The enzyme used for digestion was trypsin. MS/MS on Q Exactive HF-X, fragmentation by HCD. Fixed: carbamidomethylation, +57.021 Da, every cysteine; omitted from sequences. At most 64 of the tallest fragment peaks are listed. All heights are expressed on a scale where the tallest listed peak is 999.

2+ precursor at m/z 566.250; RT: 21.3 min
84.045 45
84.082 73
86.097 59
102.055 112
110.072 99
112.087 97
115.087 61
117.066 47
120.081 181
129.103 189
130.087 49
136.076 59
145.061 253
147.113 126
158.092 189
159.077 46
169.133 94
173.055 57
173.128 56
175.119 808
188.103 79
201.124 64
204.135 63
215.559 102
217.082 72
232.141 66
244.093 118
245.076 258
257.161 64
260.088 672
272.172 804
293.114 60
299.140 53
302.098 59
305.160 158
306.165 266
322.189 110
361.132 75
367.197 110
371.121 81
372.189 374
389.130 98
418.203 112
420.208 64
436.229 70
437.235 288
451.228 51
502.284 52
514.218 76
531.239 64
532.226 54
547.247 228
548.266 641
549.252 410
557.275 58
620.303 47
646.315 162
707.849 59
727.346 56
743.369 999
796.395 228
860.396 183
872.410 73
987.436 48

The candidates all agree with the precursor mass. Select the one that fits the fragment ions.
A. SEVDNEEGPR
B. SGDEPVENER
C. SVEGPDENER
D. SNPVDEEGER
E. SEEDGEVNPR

Select B (SGDEPVENER). The b and y ion matches total 3 for A, 11 for B, 3 for C, 2 for D and 3 for E.

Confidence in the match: 0.99
Ions assigned: {"84.045": "imm E-H2O", "102.055": "imm E", "112.087": "imm R-NH3", "117.066": "a2", "145.061": "b2", "158.092": "y1-NH3", "173.055": "internal GD", "175.119": "y1", "217.082": "internal DE-CO", "244.093": "internal EN", "245.076": "internal DE", "260.088": "b3", "302.098": "internal GDE", "371.121": "b4-H2O", "372.189": "y6 2+", "389.130": "b4", "418.203": "y3", "514.218": "y9-NH3 2+", "547.247": "y4", "646.315": "y5", "743.369": "y6", "872.410": "y7", "987.436": "y8"}